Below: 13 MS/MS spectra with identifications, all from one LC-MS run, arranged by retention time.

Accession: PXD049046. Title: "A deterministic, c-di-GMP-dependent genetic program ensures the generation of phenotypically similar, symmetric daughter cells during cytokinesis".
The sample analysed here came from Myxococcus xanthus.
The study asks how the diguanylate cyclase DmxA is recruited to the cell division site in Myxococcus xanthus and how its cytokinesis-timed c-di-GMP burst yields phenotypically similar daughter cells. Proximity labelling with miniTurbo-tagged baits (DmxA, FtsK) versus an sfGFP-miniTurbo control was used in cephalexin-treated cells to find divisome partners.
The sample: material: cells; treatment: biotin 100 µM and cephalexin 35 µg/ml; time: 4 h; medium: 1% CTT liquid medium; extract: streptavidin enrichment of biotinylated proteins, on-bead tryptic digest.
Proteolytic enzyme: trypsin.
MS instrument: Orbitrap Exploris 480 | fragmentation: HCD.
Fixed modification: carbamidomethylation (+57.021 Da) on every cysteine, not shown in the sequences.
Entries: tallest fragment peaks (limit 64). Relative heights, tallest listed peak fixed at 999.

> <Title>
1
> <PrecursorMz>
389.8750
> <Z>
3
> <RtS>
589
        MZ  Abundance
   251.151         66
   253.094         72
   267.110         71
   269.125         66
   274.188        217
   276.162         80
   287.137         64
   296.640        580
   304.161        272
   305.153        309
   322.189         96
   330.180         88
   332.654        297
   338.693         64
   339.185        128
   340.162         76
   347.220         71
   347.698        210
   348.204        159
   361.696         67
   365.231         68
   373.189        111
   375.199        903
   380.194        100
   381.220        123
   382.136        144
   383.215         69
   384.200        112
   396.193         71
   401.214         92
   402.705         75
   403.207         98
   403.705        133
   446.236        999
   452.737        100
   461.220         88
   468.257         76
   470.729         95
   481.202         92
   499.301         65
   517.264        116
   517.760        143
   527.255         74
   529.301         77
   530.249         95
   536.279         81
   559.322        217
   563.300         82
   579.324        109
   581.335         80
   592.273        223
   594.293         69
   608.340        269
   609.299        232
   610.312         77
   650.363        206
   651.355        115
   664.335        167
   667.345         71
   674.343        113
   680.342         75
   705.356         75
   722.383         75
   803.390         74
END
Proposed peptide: KVHEDLAAER
Match confidence: 99%
Annotation: y4 446.236, y3 375.199, b5-NH3^2 296.640, b5^2 305.153, y2 304.161, b5 609.299, b5-NH3 592.273, y5 559.322, b3-NH3 348.204, HED internal 382.136, y6 674.343, prec-NH3^3 384.200, y8^2 470.729, VHED internal 481.202, b6 722.383, b6-NH3 705.356, y7 803.390, b3-H2O 347.220, HE internal 267.110, b3 365.231, b6^2 361.696, y2-NH3 287.137

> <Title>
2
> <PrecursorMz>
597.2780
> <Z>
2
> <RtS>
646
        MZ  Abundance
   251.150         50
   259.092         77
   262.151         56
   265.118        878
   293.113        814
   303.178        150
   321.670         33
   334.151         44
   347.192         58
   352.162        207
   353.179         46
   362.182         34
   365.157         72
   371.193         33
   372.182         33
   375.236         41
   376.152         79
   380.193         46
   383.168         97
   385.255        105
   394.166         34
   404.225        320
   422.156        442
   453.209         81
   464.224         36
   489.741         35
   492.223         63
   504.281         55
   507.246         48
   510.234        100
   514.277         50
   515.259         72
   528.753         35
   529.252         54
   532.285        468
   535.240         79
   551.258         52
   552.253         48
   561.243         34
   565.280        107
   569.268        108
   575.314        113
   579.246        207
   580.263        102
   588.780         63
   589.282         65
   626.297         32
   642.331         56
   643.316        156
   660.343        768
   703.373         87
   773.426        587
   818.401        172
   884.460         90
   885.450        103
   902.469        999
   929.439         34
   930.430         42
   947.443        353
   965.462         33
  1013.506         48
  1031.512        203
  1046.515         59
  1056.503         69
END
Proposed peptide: M(ox)VEDQAELSR
Match confidence: 90%
Annotation: y8 947.443, y7 818.401, y5 575.314, prec-CH4SO^2 565.280, y6 703.373, b3 376.152, y9 1046.515, y2 262.151, y4 504.281, y3 375.236, y8-H2O 929.439

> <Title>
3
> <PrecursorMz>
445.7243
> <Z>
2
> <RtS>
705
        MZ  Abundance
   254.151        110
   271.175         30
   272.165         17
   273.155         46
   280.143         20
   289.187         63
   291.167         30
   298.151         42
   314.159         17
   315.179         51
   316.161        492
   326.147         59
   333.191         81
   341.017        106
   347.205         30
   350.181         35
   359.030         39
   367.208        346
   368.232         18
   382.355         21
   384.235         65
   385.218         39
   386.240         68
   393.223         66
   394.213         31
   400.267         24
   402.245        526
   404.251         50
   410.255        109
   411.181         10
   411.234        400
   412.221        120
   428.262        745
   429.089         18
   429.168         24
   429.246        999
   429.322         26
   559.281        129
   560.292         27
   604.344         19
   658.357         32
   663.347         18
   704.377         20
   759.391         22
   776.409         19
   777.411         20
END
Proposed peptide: MTVPDTAR
Match confidence: 90%
Annotation: y5 559.281, y6 658.357, y3 347.205, y7 759.391, y5^2 280.143, b3-H2O 314.159

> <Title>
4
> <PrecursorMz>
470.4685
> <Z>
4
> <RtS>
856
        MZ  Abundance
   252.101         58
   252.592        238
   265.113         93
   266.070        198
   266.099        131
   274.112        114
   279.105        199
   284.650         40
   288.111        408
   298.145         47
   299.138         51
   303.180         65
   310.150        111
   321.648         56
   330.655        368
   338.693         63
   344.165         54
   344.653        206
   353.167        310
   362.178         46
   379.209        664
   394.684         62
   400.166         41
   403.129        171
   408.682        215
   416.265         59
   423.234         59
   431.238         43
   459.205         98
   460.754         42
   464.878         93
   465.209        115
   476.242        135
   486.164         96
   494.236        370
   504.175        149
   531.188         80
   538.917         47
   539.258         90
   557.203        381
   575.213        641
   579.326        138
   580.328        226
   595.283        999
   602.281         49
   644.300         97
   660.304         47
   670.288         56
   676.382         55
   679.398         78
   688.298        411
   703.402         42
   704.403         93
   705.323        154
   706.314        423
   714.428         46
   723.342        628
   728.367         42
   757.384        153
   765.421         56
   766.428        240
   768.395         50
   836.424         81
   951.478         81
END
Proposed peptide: TYYTFHDPATNHQQR
Match confidence: 90%
Annotation: y8^2 476.242, b2 265.113, y7-H2O 836.424, y8 951.478, y2 303.180, y10^2 602.281, y13^3 538.917, y3 431.238, y4^2 284.650

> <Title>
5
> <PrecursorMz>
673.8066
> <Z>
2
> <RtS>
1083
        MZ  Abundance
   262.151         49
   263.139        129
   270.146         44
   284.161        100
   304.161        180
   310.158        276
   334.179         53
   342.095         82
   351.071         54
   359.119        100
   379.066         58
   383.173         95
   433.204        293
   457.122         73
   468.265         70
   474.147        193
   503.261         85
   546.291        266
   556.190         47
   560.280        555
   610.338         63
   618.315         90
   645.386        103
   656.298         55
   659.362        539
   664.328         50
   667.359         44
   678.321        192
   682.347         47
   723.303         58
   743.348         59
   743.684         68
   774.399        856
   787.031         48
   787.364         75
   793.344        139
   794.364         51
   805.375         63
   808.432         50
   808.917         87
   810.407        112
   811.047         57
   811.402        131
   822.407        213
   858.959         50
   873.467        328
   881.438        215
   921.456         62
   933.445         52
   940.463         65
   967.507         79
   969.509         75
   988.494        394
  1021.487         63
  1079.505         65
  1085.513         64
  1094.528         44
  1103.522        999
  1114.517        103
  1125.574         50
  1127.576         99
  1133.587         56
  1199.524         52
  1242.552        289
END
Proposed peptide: NEDDVDLIEER
Match confidence: 99%
Annotation: y9 1103.522, y6 774.399, y8 988.494, y7 873.467, y3 433.204, y4 546.291, b4 474.147, y2 304.161, b3 359.119, b3-NH3 342.095, b4-NH3 457.122, y9-H2O 1085.513, b5-NH3 556.190

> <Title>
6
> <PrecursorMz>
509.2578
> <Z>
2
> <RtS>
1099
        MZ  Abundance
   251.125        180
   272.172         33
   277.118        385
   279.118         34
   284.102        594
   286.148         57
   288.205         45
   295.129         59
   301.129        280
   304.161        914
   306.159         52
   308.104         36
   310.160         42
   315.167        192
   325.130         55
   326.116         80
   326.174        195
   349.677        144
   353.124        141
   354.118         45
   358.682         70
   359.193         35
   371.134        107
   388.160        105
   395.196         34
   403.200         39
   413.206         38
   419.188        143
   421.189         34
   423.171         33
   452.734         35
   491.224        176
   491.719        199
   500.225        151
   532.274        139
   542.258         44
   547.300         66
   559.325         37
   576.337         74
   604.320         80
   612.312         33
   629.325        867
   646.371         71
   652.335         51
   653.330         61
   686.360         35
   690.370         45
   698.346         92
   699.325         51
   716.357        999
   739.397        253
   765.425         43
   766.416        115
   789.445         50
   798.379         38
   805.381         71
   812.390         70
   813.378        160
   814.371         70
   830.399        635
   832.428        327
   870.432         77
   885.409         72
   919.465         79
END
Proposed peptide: FMYSAGTLK
Match confidence: 90%
Annotation: y7 739.397, a2 251.125, y8 870.432, y6 576.337, b2 279.118

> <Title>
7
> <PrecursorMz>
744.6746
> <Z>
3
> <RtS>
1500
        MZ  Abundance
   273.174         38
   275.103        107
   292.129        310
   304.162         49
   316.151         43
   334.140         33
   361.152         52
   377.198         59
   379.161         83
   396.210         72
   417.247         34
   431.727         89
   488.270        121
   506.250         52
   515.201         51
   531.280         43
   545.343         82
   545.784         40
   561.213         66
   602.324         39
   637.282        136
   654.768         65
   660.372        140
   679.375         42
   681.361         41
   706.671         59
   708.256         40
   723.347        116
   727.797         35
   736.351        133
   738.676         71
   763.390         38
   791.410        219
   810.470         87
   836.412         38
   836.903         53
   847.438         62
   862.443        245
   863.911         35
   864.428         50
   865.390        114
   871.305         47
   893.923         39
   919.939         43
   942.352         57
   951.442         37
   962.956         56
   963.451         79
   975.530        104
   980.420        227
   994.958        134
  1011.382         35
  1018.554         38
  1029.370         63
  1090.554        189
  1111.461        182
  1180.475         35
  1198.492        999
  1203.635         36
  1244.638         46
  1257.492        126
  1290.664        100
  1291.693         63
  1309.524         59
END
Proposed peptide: DKSDDM(ox)YASIDLAMDKIER
Match confidence: 99%
Annotation: y7 862.443, y6 791.410, y9 1090.554, y5 660.372, y17^2 994.958, b11 1257.492, y8^2 488.270, prec-CH4SO^3 723.347, y8 975.530, y11 1290.664, y7^2 431.727, y4 545.343, y17-CH4SO^2 iso1 963.451, y6^2 396.210, prec-H2O^3 738.676, b5 561.213, b9 1029.370, b8 942.352, y17-CH4SO^2 962.956, b9^2 515.201, y2 304.162, b7 871.305, SID internal 316.151, y12^2 681.361, y9^2 545.784, b6 708.256, y10^2 602.324, y15^2 893.923, y14^2 836.412, y4^2 273.174, y16^2 951.442, y10 1203.635, b9-H2O 1011.382, y3 417.247
Further peaks fit a co-eluting peptide: YQSMDEVMEAMR, charge 2, m/z 745.31; its peaks: b2 292.129, y3 377.198, b3 379.161, y5 637.282, y6 736.351, y7 865.390, y8 980.420, y9 1111.461, y10 1198.492

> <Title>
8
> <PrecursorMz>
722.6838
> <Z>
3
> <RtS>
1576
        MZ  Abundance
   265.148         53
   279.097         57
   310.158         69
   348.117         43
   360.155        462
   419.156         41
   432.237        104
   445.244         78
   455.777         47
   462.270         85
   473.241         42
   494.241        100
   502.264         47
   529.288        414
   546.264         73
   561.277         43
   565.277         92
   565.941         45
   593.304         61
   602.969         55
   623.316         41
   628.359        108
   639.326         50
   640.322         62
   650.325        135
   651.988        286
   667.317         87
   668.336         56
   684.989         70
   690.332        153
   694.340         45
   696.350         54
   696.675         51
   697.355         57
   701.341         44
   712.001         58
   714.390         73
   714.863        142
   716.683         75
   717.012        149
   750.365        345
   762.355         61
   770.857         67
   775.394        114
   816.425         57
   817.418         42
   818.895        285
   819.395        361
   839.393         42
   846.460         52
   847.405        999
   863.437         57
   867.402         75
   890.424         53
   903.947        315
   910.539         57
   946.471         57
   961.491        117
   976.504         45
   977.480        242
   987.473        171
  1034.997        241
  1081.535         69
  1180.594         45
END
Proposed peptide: PDFLGHAENPLREEEWAR
Match confidence: 99%
Annotation: y14^2 847.405, b3 360.155, y13^2 iso1 819.395, y12^2 750.365, y15^2 903.947, y16^3 651.988, y13^2 818.895, y16^2 977.480, y17^2 1034.997, y17^3 690.332, prec-NH3^3 717.012, y10^2 650.325, y3 432.237, b6 667.317, a4 445.244, b8 867.402, prec-H2O^3 716.683, y9^2 593.304, y15^3 602.969, a6 639.326, y4 561.277, b4 473.241

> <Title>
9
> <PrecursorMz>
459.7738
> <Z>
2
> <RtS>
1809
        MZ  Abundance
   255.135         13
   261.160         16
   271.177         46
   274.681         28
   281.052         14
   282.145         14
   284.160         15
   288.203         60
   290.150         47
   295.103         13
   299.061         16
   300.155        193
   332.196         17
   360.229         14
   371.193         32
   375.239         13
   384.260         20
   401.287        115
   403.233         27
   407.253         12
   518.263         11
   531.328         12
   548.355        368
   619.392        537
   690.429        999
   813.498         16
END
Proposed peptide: DLAAFIIR
Match confidence: 99%
Annotation: y6 690.429, y5 619.392, y4 548.355, b3 300.155, y3 401.287, y2 288.203, AAF internal 290.150, y2-NH3 271.177, b4 371.193, y4^2 274.681, LAAF internal 403.233, y3-NH3 384.260, AFI internal 332.196, FI internal 261.160, b3-H2O 282.145, y4-NH3 531.328, b5 518.263

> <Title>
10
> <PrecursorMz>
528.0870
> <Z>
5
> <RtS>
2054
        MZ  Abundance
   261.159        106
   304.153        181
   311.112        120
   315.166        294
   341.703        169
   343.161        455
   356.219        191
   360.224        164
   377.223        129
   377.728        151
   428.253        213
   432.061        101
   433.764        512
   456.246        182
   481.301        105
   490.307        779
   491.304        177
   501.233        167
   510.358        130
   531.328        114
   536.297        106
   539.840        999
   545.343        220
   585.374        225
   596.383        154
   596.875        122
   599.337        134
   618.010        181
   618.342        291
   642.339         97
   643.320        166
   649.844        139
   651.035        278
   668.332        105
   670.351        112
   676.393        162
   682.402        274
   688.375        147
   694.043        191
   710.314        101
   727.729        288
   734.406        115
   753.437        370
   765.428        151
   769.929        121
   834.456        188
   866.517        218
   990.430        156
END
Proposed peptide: AGDVITEVGKEADCIVLIAHGKVNK
Match confidence: 99%
Annotation: y10^2 539.840, y9^2 490.307, y8^2 433.764, b4 343.161, y7 753.437, a4 315.166, y17^3 iso1 618.342, y20^3 727.729, y18^3 651.035, y6 682.402, y5 545.343, y8 866.517, a5 428.253, y19^3 694.043, b5 456.246, y17^3 618.010, y6^2 341.703, b13^2 643.320, y3 360.224, y12^2 676.393, y11^2 596.383, y21^3 765.428, y7^2 377.223, y10-NH3^2 531.328, y2 261.159, b7-H2O 668.332

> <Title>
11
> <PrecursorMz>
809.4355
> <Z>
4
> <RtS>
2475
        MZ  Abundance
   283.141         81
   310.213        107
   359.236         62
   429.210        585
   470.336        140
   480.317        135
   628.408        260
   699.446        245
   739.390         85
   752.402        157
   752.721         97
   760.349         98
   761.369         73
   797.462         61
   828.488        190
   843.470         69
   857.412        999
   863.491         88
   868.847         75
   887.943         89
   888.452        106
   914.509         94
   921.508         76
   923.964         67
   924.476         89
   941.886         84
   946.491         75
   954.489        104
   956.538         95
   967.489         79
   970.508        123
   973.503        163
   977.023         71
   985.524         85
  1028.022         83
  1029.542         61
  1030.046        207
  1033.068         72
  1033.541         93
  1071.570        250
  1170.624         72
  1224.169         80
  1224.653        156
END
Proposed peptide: LIMSELTPLVSAHHGAFFLVDGAEAGTPLLK
Match confidence: 90%
Annotation: y6 628.408, y11 1071.570, y7 699.446, y8 828.488, y4 470.336, PLV internal 310.213, y10 956.538, y24^2 1224.169, y12 1170.624, b19^2 1033.068

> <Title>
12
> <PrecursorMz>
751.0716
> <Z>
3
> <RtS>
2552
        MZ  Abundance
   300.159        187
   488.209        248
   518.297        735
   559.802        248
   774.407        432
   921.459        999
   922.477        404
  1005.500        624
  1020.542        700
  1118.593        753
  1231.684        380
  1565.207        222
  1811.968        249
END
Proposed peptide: KFEIPFDQLLVFSTNLDPK
Match confidence: 90%
Annotation: y8 921.459, b9 1118.593, b4 518.297, y9 1020.542, b8 1005.500, y7 774.407, b10 1231.684, b9^2 559.802

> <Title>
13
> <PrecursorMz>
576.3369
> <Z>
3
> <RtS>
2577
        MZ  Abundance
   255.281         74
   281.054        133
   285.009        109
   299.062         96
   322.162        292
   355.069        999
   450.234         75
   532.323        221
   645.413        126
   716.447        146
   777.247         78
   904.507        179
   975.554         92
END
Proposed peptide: VLALGANLAGMALPLFR
Match confidence: 90%
Annotation: y4 532.323, y8 904.507, y6 716.447, y5 645.413, y9 975.554